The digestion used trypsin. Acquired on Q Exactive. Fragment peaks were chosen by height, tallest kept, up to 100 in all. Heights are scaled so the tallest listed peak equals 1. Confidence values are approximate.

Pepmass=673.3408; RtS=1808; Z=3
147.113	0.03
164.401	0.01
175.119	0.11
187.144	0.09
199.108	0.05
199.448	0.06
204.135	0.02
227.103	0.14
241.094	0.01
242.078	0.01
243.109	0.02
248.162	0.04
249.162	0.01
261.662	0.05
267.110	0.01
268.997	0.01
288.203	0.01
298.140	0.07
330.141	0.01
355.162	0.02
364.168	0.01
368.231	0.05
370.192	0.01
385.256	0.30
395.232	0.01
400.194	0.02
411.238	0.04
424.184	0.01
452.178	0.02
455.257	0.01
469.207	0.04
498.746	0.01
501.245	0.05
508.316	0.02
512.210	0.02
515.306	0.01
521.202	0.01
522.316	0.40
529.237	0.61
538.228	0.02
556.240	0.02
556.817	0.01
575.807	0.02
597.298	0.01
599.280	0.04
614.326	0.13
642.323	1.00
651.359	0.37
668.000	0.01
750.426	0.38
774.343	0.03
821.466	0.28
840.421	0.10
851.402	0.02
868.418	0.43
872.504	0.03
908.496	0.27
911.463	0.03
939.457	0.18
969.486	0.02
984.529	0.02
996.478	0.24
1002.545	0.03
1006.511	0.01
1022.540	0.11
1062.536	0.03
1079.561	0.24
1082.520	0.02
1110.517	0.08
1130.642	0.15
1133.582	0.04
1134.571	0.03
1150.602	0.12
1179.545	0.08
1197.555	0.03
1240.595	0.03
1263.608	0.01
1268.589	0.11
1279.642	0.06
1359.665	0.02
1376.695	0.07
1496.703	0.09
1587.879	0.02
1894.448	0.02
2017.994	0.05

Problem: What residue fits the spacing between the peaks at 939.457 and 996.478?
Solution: The residue mass of glycine (G) is 57.021, which matches the gap of 57.021.

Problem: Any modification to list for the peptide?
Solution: No, nothing to report.

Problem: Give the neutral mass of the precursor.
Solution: Evaluating 3 × (m/z − 1.00728) gives 2017.001 Da.

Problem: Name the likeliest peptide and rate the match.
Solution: RENEIPEAGNSAVEHPIR
Posterior probability: 99%
Other possibilities: none found

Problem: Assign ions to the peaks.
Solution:
175.119	y1 +R
288.203	y2 +I
385.256	y3 +P
522.316	y4 +H
261.662	y4²⁺
651.359	y5 +E
750.426	y6 +V
821.466	y7 +A
411.238	y7²⁺
908.496	y8 +S
1022.540	y9 +N
1079.561	y10 +G
1150.602	y11 +A
575.807	y11²⁺
1279.642	y12 +E
1376.695	y13 +P
400.194	b3 +REN
529.237	b4 +E
642.323	b5 +I
370.192	b6²⁺ +P
868.418	b7 +E
939.457	b8 +A
996.478	b9 +G
498.746	b9²⁺
1110.517	b10 +N
1197.555	b11 +S
599.280	b11²⁺
1268.589	b12 +A
1496.703	b14 +VE
368.231	y3-NH3
1062.536	y10-NH3
1133.582	y11-NH3
1359.665	y13-NH3
512.210	b4-NH3
1179.545	b11-H2O
501.245	a4
614.326	a5
840.421	a7
911.463	a8
1082.520	a10
1240.595	a12
199.108	internal-PE-CO
227.103	internal-PE
243.109	internal-AGN
267.110	internal-EH
298.140	internal-PEA
330.141	internal-AGNS
355.162	internal-PEAG
469.207	internal-PEAGN
556.240	internal-PEAGNS